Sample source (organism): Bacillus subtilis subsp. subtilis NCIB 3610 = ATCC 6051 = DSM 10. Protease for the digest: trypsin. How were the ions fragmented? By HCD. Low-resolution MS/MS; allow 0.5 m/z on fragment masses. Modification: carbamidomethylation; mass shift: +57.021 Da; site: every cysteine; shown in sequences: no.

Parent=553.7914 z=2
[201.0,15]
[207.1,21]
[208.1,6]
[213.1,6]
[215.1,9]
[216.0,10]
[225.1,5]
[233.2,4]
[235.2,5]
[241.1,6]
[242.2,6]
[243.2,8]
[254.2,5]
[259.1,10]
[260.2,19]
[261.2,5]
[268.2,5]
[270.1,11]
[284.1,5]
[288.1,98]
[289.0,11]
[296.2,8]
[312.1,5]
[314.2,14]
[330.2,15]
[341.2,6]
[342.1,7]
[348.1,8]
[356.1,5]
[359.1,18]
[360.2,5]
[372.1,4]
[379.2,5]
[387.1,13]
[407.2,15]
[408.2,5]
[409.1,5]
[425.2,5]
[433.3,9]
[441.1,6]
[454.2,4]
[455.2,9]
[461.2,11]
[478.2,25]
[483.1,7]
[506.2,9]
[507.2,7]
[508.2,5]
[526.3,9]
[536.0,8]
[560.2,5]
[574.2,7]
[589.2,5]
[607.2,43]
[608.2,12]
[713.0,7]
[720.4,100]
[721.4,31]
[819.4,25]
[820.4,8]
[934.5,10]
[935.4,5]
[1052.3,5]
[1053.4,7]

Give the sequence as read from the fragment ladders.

The precursor m/z of 553.7914 at charge 2+ translates to a neutral mass of 1105.568 Da.

y ions read from the C-terminal end; the starting point is water plus a proton (19.018):
y2 260.2: +241.2 = a gap, perhaps K/Q + L/I
y3 407.2: +147.0 = F
y4 478.2: +71.0 = A
y5 607.2: +129.0 = E
y6 720.4: +113.2 = L/I
y7 819.4: +99.0 = V
y8 934.5: +115.1 = D
Difference between MH+ and the last y ion: 172.1 = a gap, perhaps A + T, or D + G

b-ion ladder, read starting at the N-terminus, from a single proton (1.007):
b? 288.1: +287.1 = a gap, perhaps M + R, or T + W
b? 387.1: +99.0 = V

Sequence with mass gaps: {172.1}DVLEAF{241.2}. L is written for L/I.

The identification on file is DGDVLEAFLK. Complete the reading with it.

The gap of 172.1 is DG, calculated 172.048.
The gap of 241.2 is LK, calculated 241.179.
The peptide's calculated mass is 1105.566 Da.

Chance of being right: 99%
Fragment annotation:
y2-NH3 243.2
y2 260.2
b3-H2O 270.1
b3 288.1
a4 359.1
b4 387.1
y3 407.2
y3 isotope 408.2
y4-NH3 461.2
y4 478.2
y5-H2O 589.2
y5 607.2
y5 isotope 608.2
y6 720.4
y6 isotope 721.4
y7 819.4
y7 isotope 820.4
y8 934.5
y8 isotope 935.4